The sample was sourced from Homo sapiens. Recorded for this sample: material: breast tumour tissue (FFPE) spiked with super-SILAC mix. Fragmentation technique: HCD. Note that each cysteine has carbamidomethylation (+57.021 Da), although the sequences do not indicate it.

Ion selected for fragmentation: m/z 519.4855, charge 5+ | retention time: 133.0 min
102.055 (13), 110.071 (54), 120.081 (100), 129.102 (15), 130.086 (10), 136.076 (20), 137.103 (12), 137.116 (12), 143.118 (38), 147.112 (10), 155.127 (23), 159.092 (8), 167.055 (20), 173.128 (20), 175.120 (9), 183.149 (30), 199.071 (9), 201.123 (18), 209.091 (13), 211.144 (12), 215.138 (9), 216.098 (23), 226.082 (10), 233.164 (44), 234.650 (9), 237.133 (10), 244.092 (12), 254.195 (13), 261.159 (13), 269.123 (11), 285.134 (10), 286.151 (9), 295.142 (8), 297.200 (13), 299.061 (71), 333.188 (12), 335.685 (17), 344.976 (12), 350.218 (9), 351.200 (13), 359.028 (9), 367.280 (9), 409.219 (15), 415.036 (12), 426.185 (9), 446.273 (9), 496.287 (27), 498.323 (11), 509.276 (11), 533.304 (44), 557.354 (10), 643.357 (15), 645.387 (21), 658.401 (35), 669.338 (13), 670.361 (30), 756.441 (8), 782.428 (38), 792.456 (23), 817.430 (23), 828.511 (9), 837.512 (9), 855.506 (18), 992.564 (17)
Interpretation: ERPLFLVHPIEGSTTVFHSLASR
Confidence: confident, 99%
Modified residues: none; Formula: C118H185N33O33; Theoretical neutral mass: 2592.3813 Da; Explained intensity: 38%; From protein: Fatty acid synthase (FASN, P49327); Protein's organism: Homo sapiens; Neutral mass: 2592.391 Da; Order taken from the database: E1-R2, P3-L4, P9-T14, T15-V16, A21-S22
Assignments:
102.055 13 a1
110.071 54 immonium H
120.081 100 immonium F
129.102 15 unknown
130.086 10 unknown
136.076 20 unknown
137.103 12 unknown
137.116 12 unknown
143.118 38 unknown
147.112 10 unknown
155.127 23 unknown
159.092 8 unknown
167.055 20 unknown
173.128 20 unknown
175.120 9 y1
183.149 30 unknown
199.071 9 unknown
201.123 18 unknown
209.091 13 unknown
211.144 12 unknown
215.138 9 unknown
216.098 23 unknown
226.082 10 unknown
233.164 44 unknown
234.650 9 unknown
237.133 10 unknown
244.092 12 unknown
254.195 13 unknown
261.159 13 unknown
269.123 11 b2-NH3
285.134 10 unknown
286.151 9 b2
295.142 8 unknown
297.200 13 unknown
299.061 71 unknown
333.188 12 y3
335.685 17 y6 2+
344.976 12 unknown
350.218 9 internal LVH
351.200 13 unknown
359.028 9 unknown
367.280 9 unknown
409.219 15 y7 2+
415.036 12 unknown
426.185 9 unknown
446.273 9 y4
496.287 27 b4
498.323 11 unknown
509.276 11 y9 2+
533.304 44 y5
557.354 10 unknown
643.357 15 b5
645.387 21 unknown
658.401 35 unknown
669.338 13 unknown
670.361 30 y6
756.441 8 b6
782.428 38 unknown
792.456 23 unknown
817.430 23 y7
828.511 9 unknown
837.512 9 unknown
855.506 18 b7
992.564 17 b8